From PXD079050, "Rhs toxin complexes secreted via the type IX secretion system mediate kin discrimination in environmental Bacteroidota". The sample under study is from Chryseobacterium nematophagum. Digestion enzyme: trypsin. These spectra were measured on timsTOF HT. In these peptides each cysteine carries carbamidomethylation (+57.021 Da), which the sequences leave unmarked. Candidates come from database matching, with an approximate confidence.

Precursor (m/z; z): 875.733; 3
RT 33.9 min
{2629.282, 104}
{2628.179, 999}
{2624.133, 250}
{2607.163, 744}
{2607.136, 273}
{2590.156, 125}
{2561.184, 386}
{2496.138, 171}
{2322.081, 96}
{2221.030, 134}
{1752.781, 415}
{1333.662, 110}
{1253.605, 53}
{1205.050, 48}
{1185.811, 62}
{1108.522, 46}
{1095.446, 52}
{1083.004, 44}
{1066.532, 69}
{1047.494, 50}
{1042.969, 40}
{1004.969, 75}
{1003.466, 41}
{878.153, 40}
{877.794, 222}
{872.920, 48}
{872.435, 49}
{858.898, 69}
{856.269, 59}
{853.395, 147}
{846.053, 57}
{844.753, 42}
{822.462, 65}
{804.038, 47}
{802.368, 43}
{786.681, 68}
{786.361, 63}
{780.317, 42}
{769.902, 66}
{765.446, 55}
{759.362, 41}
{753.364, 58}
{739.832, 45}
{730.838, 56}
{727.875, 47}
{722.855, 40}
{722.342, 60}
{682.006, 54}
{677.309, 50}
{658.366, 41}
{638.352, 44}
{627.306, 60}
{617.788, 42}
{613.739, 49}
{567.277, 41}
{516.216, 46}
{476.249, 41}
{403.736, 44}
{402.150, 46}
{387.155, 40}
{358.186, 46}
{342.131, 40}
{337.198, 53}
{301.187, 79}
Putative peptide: ESSTGASYN(deam)KM(ox)SLADDEGKYWLR
Confidence in the match: 0.75
Neutral mass: 2624.177 Da
Annotated peaks: 2496.138 y22, 2221.030 y19, 2322.081 y20, 1066.532 y8, 822.462 y6, 765.446 y5, 1205.050 y21++, 617.788 y10-H2O++, 780.317 b15++, 476.249 y7++, 1003.466 y16++, 387.155 b4-H2O